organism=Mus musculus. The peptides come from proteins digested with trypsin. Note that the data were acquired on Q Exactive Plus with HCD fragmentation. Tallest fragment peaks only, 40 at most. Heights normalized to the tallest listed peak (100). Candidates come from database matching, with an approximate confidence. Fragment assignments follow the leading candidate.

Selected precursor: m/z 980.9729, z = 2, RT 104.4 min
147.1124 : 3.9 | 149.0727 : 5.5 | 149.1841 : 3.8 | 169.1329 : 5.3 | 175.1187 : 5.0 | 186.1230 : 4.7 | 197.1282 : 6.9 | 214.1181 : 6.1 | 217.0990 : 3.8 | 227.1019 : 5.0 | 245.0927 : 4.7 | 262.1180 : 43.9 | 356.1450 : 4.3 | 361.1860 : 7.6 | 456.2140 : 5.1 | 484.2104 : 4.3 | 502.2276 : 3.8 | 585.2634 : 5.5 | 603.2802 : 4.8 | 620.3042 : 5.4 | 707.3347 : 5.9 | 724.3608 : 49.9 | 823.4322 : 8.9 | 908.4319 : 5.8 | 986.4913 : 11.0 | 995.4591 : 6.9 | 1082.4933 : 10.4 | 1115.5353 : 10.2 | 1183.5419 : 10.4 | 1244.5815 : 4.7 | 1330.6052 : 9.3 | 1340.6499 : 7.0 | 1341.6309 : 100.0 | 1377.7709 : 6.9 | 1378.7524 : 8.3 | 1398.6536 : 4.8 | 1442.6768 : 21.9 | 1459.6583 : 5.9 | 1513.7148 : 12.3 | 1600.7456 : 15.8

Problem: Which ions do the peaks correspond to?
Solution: 175.1187 is y(1) +R; 724.3608 is y(6); 823.4322 is y(7) +V; 986.4913 is y(8) +Y; 1115.5353 is y(9) +Q[Deamidated]; 1244.5815 is y(10) +E; 1341.6309 is y(11) +P; 1442.6768 is y(12) +T; 1513.7148 is y(13) +A; 1600.7456 is y(14) +S; 262.1180 is b(2) +FN; 361.1860 is b(3) +V; 620.3042 is b(6) +SAT; 707.3347 is y(6)-NH3; 245.0927 is b(2)-NH3; 502.2276 is b(5)-NH3; 603.2802 is b(6)-NH3; 169.1329 is internal VP-CO; 186.1230 is internal NV-CO; 197.1282 is internal VP; 214.1181 is internal NV; 227.1019 is internal PE; 356.1450 is internal PEQ[Deamidated]

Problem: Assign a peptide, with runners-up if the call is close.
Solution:
  FNVSATPEQ[Deamidated]YVPYSTTR (confidence 99%)

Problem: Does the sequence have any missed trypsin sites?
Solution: Zero missed sites.

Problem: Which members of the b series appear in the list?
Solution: b2, b3 and b6.

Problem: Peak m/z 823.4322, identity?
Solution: The ion y(7) accounts for m/z 823.4322: the last 7 residues (VPYSTTR), charge 1+.